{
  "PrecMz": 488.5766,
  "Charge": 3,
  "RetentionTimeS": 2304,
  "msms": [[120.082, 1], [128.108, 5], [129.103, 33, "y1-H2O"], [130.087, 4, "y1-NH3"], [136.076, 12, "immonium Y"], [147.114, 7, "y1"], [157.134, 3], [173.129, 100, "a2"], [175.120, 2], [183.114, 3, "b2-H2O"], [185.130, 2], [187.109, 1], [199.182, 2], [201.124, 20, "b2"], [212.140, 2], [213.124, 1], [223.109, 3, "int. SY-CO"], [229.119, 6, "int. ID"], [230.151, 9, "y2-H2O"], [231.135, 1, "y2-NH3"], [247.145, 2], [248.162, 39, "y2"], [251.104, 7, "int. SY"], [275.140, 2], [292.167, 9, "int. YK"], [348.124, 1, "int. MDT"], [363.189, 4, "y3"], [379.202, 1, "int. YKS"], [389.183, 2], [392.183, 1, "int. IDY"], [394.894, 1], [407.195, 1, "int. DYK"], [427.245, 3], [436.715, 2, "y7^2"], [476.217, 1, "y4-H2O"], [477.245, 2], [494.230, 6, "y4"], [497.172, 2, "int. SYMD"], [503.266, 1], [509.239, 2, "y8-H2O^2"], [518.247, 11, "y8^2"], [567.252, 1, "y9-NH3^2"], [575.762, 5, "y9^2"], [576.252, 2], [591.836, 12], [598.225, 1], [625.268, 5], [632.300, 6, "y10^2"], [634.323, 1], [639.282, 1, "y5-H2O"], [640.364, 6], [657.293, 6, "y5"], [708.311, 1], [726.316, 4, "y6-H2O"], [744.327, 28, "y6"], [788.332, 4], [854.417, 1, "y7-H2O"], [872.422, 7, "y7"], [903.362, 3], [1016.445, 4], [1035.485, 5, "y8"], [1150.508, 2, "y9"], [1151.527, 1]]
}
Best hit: SLIDYKSYMDTK
Match probability: 99%
Modifications: none
Monoisotopic mass: 1462.7014 Da
Error: +4.5 ppm
Intensity explained: 83%
Organism: Homo sapiens
Order not shown by the fragments: S1-L2

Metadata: Sample: Homo sapiens. Digestion of the proteins employed trypsin. Acquired with HCD fragmentation.